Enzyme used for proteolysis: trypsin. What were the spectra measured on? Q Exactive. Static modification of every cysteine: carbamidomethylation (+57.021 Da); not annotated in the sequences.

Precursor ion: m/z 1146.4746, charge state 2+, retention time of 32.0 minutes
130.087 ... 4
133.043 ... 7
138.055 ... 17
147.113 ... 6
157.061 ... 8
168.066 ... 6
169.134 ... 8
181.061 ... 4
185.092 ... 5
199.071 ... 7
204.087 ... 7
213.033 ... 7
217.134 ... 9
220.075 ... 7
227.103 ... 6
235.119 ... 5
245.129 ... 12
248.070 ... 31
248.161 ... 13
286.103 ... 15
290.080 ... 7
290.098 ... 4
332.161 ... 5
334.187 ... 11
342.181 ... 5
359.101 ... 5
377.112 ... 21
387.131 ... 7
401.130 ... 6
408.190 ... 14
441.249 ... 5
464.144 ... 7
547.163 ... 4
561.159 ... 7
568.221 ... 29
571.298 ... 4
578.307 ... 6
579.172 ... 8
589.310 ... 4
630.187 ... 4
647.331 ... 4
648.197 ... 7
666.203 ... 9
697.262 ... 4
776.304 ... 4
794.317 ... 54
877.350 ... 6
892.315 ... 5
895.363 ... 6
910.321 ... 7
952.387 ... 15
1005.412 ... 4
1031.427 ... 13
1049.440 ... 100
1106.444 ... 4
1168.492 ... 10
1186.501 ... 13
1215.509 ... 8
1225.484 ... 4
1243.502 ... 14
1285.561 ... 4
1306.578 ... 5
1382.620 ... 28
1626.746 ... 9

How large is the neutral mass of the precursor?
Evaluating 2 × (m/z − 1.00728) gives 2290.935 Da.

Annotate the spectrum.
147.113  y1 +K
248.161  y2 +T
408.190  y3 +C
568.221  y4 +C
697.262  y5 +E
794.317  y6 +P
895.363  y7 +T
952.387  y8 +G
1049.440  y9 +P
1186.501  y10 +H
1285.561  y11 +V
1382.620  y12 +P
1626.746  y14 +PF
248.070  b2 +SC
377.112  b3 +E
464.144  b4 +S
579.172  b5 +D
666.203  b6 +S
910.321  b8 +PF
1106.444  b10 +PV
1243.502  b11 +H
130.087  y1-NH3
776.304  y6-H2O
877.350  y7-H2O
1031.427  y9-H2O
1168.492  y10-H2O
359.101  b3-H2O
561.159  b5-H2O
648.197  b6-H2O
892.315  b8-H2O
1225.484  b11-H2O
220.075  a2
1215.509  a11
185.092  int. SP
217.134  int. PF-CO
227.103  int. PE
235.119  int. HP
245.129  int. PF
290.080  int. CE
290.098  int. SDS
332.161  int. SPF
334.187  int. PVH
342.181  int. PFP
387.131  int. PEC
441.249  int. PFPV
547.163  int. PECC
578.307  int. PFPVH
589.310  int. PVHPGT
133.043  immonium C(cam)

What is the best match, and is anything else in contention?
1. SCESDSPFPVHPGTPECCTK, probability 99%